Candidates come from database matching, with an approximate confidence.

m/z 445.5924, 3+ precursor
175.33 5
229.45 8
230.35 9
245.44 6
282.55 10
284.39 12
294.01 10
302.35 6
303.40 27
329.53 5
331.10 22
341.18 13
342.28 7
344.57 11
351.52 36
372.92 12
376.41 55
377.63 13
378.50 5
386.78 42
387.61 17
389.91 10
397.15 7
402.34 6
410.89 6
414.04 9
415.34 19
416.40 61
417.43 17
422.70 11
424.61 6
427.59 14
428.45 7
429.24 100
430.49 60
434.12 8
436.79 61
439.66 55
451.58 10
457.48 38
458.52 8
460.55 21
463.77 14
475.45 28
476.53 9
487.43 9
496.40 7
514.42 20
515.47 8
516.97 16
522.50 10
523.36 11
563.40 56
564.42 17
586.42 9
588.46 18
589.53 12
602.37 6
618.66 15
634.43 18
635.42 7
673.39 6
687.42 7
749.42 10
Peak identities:
175.33  y1 +R
303.40  y2 +Q
416.40  y3 +L
563.40  y4 +F
282.55  y4^2
634.43  y5 +A
749.42  y6 +D
618.66  y8^2 +K[TMT6plex]E
457.48  b2 +VK[TMT6plex]
229.45  b2^2
586.42  b3 +E
294.01  b3^2
351.52  b4^2 +D
386.78  b5^2 +A
460.55  b6^2 +F
516.97  b7^2 +L
417.43  y3 isotope
458.52  b2 isotope
564.42  y4 isotope
635.42  y5 isotope
Peptide call: VK[TMT6plex]EDAFLQR - 99%
Calculated mass: 1333.7557 Da
Backbone bonds with an ion: 8 of 8
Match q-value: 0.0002
Protein: Epidermal growth factor receptor (Egfr, Q01279)
Residues: 1060-1068
Taxon: Mus musculus
Neutral mass: 1333.755 Da

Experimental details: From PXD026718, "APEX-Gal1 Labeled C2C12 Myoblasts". Sample species: Mus musculus. Sample conditions: strain: C2C12; material: myoblast cells; treatment: APEX-galectin-1 proximity labeling; extract: streptavidin enrichment of biotinylated proteins. The proteins had been digested by trypsin. Instrument: Orbitrap Fusion (fragmentation by CID). Low-resolution MS/MS; allow 0.5 m/z on fragment masses.